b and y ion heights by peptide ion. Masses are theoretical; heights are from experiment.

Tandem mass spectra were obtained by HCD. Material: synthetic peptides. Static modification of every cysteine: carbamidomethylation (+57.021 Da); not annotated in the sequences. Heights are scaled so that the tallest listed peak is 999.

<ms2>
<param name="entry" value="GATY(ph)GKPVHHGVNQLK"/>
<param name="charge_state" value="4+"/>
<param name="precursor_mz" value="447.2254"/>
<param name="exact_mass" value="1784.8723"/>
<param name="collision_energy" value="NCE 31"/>
<masses>553.279 398.227 564.817 658.388 519.596 657.375 466.757 699.819 795.447 147.113 129.066 376.881 547.263 502.298 260.197 778.890 466.882 601.367 576.958 932.506 230.114 438.586 1128.627</masses>
<heights>999 579 480 450 360 320 280 240 240 220 190 180 130 110 90 90 60 60 50 30 20 20 20</heights>
<label>"y14^3" "y7^2" "y10^2" "y6" "y13^3" "y12^2" "y8^2" "b13^2" "y7" "y1" "b2" "y10^3" "b15^3" "y4" "y2" "y13^2" "b13^3" "y5" "y15^3" "y8" "b3" "y12^3" "y10"</label>
</ms2>

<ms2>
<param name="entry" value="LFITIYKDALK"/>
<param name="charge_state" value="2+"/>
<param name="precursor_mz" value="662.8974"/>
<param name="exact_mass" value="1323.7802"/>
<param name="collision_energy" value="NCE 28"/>
<masses>261.160 951.551 532.821 1064.635 737.419 606.355 850.503 476.279 147.113 475.292 331.234 374.244 574.356 446.261 994.561 1178.682 260.197 425.755 1211.703 588.376 751.439 497.784</masses>
<heights>999 919 739 589 519 350 340 220 170 170 150 150 120 90 90 70 50 40 40 30 20 10</heights>
<label>"b2" "y8" "y9^2" "y9" "y6" "y10^2" "y7" "y8^2" "y1" "b4" "y3" "b3" "y5" "y4" "b8" "b10" "y2" "y7^2" "y10" "b5" "b6" "b8^2"</label>
</ms2>

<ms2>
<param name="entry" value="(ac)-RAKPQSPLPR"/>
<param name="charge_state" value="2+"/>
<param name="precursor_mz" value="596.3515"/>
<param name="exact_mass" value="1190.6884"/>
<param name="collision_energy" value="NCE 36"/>
<masses>794.452 199.119 175.119 993.584 272.172 920.531 398.251 922.547 404.227 569.341 509.296 397.730 697.399 1017.584 270.156 495.304 623.362 355.701 460.769 710.394 461.777 807.447</masses>
<heights>999 440 360 270 250 240 190 140 120 120 110 100 90 90 80 80 80 70 70 60 50 40</heights>
<label>"y7" "b1" "y1" "y9" "y2" "b8" "b3" "y8" "b7^2" "y5" "b9^2" "y7^2" "y6" "b9" "b2" "b4" "b5" "b6^2" "b8^2" "b6" "y8^2" "b7"</label>
</ms2>

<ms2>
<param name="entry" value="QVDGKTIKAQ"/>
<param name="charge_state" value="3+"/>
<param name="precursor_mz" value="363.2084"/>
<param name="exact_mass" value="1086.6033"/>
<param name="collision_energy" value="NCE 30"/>
<masses>346.208 560.340 147.076 459.293 430.745 218.114 373.232 480.280 228.134 344.721 471.274 230.150</masses>
<heights>999 786 744 574 489 361 298 128 106 85 64 42</heights>
<label>"y3" "y5" "y1" "y4" "y8^2" "y2" "y7^2" "y9^2" "b2" "y6^2" "b9^2" "y4^2"</label>
</ms2>

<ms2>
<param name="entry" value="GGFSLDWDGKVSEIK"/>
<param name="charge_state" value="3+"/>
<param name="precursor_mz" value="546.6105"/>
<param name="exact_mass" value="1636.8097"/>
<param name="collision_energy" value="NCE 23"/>
<masses>688.856 645.340 588.798 762.391 262.119 531.285 260.197 349.151 380.732 115.050 575.340 147.113 438.245 462.235 476.271 760.456 875.483</masses>
<heights>999 430 320 160 80 80 70 60 50 30 30 20 20 20 20 20 10</heights>
<label>"y12^2" "y11^2" "y10^2" "y13^2" "b3" "y9^2" "y2" "b4" "y7^2" "b2" "y5" "y1" "y8^2" "b5" "y4" "y7" "y8"</label>
</ms2>

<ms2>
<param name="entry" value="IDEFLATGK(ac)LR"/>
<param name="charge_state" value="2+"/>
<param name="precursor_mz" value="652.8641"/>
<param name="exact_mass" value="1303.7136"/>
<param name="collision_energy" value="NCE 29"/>
<masses>687.415 358.161 616.378 800.499 229.118 515.330 947.567 505.229 1191.637 1076.610 175.119 288.203 458.309 618.313 689.350</masses>
<heights>999 559 529 480 290 290 280 250 140 130 100 90 40 30 20</heights>
<label>"y6" "b3" "y5" "y7" "b2" "y4" "y8" "b4" "y10" "y9" "y1" "y2" "y3" "b5" "b6"</label>
</ms2>

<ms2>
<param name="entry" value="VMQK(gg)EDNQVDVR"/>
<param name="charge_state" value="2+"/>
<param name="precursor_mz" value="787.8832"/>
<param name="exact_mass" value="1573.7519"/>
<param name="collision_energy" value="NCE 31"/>
<masses>274.187 974.454 845.411 1216.592 389.214 672.829 175.119 488.283 730.384 738.349 359.175 231.116 1344.650 608.799 616.341</masses>
<heights>999 989 619 529 440 370 320 310 300 210 200 190 180 150 150</heights>
<label>"y2" "y8" "y7" "y9" "y3" "y10^2" "y1" "y4" "y6" "y11^2" "b3" "b2" "y10" "y9^2" "y5"</label>
</ms2>

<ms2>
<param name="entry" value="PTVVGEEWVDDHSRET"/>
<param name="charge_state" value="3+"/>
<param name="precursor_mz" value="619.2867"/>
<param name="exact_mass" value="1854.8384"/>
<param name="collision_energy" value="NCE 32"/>
<masses>859.354 730.308 779.842 199.108 958.422 629.300 298.176 829.376 744.327 1144.502 879.900 492.241 572.755 1459.608 712.351 701.797 1273.544 397.245 637.276 479.715 372.667 315.154 430.181 405.209 898.430 1558.677 583.309 1402.587 120.066</masses>
<heights>999 989 839 679 569 519 450 420 350 350 340 330 250 250 170 160 150 140 140 130 120 110 110 100 70 70 50 30 10</heights>
<label>"y7" "y12^2" "y13^2" "b2" "y8" "y5" "b3" "y14^2" "y6" "y9" "y15^2" "y4" "y9^2" "y12" "b7" "y11^2" "y10" "b4" "y10^2" "y8^2" "y6^2" "y5^2" "y7^2" "y3" "b8" "y13" "b6" "y11" "y1"</label>
</ms2>